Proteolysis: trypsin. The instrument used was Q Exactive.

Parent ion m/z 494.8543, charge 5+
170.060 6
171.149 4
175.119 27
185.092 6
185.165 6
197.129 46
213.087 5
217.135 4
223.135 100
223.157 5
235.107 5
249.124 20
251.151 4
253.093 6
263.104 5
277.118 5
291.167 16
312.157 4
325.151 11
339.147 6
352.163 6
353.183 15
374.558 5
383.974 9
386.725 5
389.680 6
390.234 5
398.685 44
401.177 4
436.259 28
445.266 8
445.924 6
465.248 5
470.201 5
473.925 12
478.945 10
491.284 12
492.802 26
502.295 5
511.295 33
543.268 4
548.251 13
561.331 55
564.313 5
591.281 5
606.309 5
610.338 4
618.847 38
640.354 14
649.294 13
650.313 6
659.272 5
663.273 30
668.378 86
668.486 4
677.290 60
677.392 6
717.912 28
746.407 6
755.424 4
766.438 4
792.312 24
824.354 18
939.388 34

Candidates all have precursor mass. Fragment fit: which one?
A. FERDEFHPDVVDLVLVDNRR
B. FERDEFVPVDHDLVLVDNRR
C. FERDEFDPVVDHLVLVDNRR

C (FERDEFDPVVDHLVLVDNRR).

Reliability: confident
Peaks accounted for: {"175.119": "y1", "445.266": "y3", "223.135": "y3++", "386.725": "y6++", "436.259": "y7++", "492.802": "y8++", "561.331": "y9++", "374.558": "y9+++", "618.847": "y10++", "668.378": "y11++", "445.924": "y11+++", "717.912": "y12++", "478.945": "y12+++", "766.438": "y13++", "511.295": "y13+++", "277.118": "b2", "548.251": "b4", "677.290": "b5", "339.147": "b5++", "824.354": "b6", "939.388": "b7", "470.201": "b7++", "543.268": "y4-NH3", "755.424": "y6-NH3", "610.338": "y10-NH3++", "659.272": "b5-H2O", "249.124": "a2", "649.294": "a5", "185.092": "int(DP-CO)", "197.129": "int(PV)", "213.087": "int(DP)", "223.157": "int(HL-CO)", "235.107": "int(FD-CO)", "251.151": "int(HL)", "253.093": "int(DH)", "263.104": "int(FD)", "312.157": "int(DPV)", "352.163": "int(VDH)", "401.177": "int(ERD)", "465.248": "int(VDHL)"}